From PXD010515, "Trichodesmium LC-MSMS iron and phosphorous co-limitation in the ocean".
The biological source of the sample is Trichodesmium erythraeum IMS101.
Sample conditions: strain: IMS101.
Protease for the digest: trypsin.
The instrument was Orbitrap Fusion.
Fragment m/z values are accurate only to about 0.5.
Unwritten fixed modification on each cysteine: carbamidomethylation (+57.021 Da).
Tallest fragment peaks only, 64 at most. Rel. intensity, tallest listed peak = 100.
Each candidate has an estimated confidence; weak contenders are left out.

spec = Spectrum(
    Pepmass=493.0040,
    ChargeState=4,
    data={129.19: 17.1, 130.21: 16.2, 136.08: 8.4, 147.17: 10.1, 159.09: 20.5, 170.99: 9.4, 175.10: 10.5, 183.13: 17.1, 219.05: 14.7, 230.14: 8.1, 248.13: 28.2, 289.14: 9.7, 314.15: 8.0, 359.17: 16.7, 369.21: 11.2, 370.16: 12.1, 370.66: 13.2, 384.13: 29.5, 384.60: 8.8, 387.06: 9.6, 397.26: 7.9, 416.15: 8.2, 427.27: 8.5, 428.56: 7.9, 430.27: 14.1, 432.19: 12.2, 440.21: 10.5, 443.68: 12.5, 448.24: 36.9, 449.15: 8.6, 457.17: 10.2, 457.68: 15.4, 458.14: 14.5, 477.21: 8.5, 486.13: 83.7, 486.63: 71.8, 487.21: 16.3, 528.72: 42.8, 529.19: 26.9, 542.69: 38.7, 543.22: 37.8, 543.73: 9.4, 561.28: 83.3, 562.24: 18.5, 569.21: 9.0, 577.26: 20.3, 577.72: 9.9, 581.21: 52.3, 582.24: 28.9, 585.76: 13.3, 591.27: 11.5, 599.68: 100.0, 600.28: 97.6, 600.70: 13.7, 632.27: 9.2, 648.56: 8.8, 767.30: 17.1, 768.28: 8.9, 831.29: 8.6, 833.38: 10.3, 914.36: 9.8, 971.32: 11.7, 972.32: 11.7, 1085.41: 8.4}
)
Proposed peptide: DRDGHWFGINPLLAETK (prob. 99%)
Theoretical neutral mass: 1967.9854 Da; Precursor mass error: +0.8 ppm; Explained intensity: 52%; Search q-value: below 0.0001; Protein's organism: Trichodesmium erythraeum; Neutral mass: 1967.987 Da; Stretches of unproven order: D1-D3, G4-H5, A14-E15
Assigned peaks: 147.17 [y1] | 248.13 [y2] | 448.24 [y4] | 561.28 [y5] | 387.06 [b3] | 581.21 [b5] | 767.30 [b6] | 384.13 [b6(2+)] | 914.36 [b7] | 457.68 [b7(2+)] | 971.32 [b8] | 486.13 [b8(2+)] | 542.69 [b9(2+)] | 599.68 [b10(2+)] | 648.56 [b11(2+)] | 230.14 [y2-H2O] | 369.21 [b3-H2O] | 370.16 [b3-NH3] | 477.21 [b8-H2O(2+)] | 416.15 [a4] | 359.17 [a3 or y3-H2O] | 528.72 [y10(2+) or y14(3+)] | 159.09 [imm. W] | 449.15 [y4 isotope] | 562.24 [y5 isotope] | 768.28 [b6 isotope]